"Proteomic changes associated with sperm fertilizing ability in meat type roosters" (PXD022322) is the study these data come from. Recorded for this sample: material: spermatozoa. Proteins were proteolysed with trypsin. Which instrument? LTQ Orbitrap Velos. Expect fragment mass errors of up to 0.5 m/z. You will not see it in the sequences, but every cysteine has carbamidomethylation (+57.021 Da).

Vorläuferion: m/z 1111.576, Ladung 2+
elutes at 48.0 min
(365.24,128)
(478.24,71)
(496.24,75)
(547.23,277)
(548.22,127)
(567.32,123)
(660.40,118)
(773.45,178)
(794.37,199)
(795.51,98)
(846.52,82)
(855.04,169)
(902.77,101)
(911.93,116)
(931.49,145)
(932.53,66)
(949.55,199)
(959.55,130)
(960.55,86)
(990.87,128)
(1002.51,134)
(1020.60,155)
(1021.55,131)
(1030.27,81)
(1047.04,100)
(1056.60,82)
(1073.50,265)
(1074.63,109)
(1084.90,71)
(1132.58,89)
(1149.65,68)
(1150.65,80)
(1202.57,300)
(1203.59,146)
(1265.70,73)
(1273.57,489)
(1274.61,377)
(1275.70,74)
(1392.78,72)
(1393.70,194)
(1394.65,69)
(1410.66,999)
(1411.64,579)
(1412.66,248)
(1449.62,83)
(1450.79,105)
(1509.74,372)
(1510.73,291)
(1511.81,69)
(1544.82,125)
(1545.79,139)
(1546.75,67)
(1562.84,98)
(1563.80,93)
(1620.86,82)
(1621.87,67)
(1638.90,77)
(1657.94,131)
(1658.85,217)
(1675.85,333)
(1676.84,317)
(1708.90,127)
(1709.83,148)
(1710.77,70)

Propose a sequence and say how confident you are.
ELGTIAQVHAENGELISQNAK, very strong

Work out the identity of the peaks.
496.24 is b(5)-H2O+, 547.23 is y(5)+, 548.22 is y(5)+ M+1, 567.32 is b(6)-H2O+, 660.40 is y(6)+, 773.45 is y(7)+, 794.37 is b(8)-H2O+, 795.51 is b(8)-H2O+ M+1, 855.04 is y(16)++, 911.93 is y(17)++, 931.49 is b(9)-H2O+, 949.55 is b(9)+, 959.55 is y(9)+, 960.55 is y(9)+ M+1, 1002.51 is b(10)-H2O+, 1020.60 is b(10)+, 1047.04 is y(20)++, 1056.60 is y(10)-NH3+, 1073.50 is y(10)+, 1074.63 is y(10)+ M+1, 1132.58 is b(11)-NH3+, 1149.65 is b(11)+, 1202.57 is y(11)+, 1203.59 is y(11)+ M+1, 1273.57 is y(12)+, 1274.61 is y(12)+ M+1, 1392.78 is y(13)-H2O+, 1393.70 is y(13)-NH3+, 1394.65 is y(13)-NH3+ M+1, 1410.66 is y(13)+, 1411.64 is y(13)+ M+1, 1449.62 is b(14)+, 1509.74 is y(14)+, 1510.73 is y(14)+ M+1, 1544.82 is b(15)-H2O+, 1545.79 is b(15)-NH3+, 1546.75 is b(15)-NH3+ M+1, 1562.84 is b(15)+, 1563.80 is b(15)+ M+1, 1620.86 is y(15)-NH3+, 1621.87 is y(15)-NH3+ M+1, 1658.85 is b(16)-NH3+, 1675.85 is b(16)+, 1676.84 is b(16)+ M+1, 1708.90 is y(16)+, 1709.83 is y(16)+ M+1

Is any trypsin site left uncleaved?
No missed sites.

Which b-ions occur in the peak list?
b9, b10, b11, b14, b15 and b16.